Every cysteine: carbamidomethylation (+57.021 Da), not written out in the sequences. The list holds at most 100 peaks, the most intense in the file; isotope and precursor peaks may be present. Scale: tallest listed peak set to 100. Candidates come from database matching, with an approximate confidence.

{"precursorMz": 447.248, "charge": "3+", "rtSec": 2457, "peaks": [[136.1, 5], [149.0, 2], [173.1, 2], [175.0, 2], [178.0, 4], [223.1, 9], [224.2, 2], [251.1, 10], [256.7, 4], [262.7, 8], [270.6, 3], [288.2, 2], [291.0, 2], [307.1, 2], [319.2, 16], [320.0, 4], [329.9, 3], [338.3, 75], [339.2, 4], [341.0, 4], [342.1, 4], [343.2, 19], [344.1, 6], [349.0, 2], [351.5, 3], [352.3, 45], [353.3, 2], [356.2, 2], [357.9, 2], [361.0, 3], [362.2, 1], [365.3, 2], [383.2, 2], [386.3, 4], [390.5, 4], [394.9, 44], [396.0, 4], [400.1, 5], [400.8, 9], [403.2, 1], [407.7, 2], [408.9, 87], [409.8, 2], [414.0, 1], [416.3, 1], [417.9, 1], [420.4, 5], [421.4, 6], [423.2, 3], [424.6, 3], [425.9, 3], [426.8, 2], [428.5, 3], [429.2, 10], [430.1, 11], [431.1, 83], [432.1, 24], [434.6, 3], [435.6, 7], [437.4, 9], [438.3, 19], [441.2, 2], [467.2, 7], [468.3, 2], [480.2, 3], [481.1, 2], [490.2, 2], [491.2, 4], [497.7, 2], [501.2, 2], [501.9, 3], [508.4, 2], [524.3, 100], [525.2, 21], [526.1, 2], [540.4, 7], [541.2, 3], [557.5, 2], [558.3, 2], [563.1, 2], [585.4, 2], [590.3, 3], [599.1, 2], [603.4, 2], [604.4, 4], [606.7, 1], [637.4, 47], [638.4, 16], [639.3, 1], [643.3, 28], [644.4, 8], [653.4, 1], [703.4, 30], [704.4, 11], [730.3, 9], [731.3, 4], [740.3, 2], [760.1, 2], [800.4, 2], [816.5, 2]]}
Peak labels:
ion	m/z
y4	524.3
b7 2+	408.9
y2	338.3
y5	637.4
b6 2+	352.3
b6	703.4
y4 13C	525.2
b6-H2O 2+	343.2
y5 2+	319.2
y5 13C	638.4
b6 13C	704.4
y6 2+	400.8
b8 2+	437.4
y3	467.2
b5	540.4
immonium Y	136.1
b9 2+	501.9
b5 13C	541.2
b7	816.5
y6	800.4
y9 2+	585.4
y3 13C	468.3
Top hit: GIRNVYLGEYR - confident
Modified residues: none; Cleavages seen: 6 of 10; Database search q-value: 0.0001; Order not fixed by the main ion series: G1-I2, R3-V5, Y10-R11

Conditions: Cells washed in phosphate buffer, sonicated, proteins precipitated with 2D Clean-Up kit, resuspended in urea buffer; label-free LC-MS/MS on Orbitrap Fusion. Peptides were produced with trypsin as the protease. Which instrument and fragmentation? Orbitrap Fusion and CID. Expect fragment mass errors of up to 0.5 m/z.